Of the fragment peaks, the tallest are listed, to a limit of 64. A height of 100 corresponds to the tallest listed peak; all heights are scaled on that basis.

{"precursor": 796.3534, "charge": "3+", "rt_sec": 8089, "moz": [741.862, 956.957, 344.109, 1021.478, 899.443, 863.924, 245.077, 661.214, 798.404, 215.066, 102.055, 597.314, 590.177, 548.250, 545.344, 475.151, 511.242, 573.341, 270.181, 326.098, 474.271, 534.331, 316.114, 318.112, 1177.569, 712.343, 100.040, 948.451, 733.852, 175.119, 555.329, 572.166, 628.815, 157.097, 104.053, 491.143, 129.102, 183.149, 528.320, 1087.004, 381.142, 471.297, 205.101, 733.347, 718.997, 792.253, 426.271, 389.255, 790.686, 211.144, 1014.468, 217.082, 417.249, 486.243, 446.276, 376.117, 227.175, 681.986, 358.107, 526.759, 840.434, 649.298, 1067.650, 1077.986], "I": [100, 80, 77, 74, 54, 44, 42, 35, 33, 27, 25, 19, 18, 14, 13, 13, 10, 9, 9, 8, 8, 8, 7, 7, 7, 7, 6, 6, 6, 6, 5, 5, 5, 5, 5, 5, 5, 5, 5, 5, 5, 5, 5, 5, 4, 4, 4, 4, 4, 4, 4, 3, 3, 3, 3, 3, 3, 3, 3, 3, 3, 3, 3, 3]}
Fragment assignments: 100.040 (b_1); 102.055 (E immonium); 104.053 (M immonium); 175.119 (y_1); 183.149 (int IP-CO); 211.144 (int IP); 215.066 (b_2); 217.082 (int DE-CO); 245.077 (int DE); 316.114 (a_3); 318.112 (int MDA); 326.098 (b_3-H2O); 344.109 (b_3); 358.107 (int DEM-H2O); 376.117 (int DEM); 475.151 (b_4); 486.243 (y_7²⁺); 491.143 (int DEMD); 572.166 (b_5-H2O); 590.177 (b_5); 597.314 (y_4); 628.815 (y_9²⁺); 661.214 (b_6); 681.986 (y_16³⁺); 712.343 (y_5); 733.347 (y_11-NH3²⁺); 733.852 (y_11-NH3²⁺ 13C); 741.862 (y_11²⁺); 790.686 (precursor-NH3³⁺); 792.253 (b_7); 798.404 (y_12²⁺); 840.434 (y_6); 863.924 (y_13²⁺); 899.443 (y_14²⁺); 948.451 (y_15-NH3²⁺); 956.957 (y_15²⁺); 1077.986 (y_17-H2O²⁺); 1087.004 (y_17²⁺)
Rank 1: (ac)-GDEMDAMIPEREMKDFQFR (0.99)
Modified residues: acetylation on the N-terminus | Mass error: -0.3 ppm | Matched intensity: 76% | Cleavages seen: 14 of 18 | Source protein: Nuclear pore complex protein Nup214 (NUP214, P35658)

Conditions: Sample species: Homo sapiens. Sample details: strain: K562; material: cytoplasmic fraction; extract: total protein; method: nanoLC-MS/MS Q Exactive Plus, data-dependent. The protease used was trypsin. Precursors were fragmented using HCD.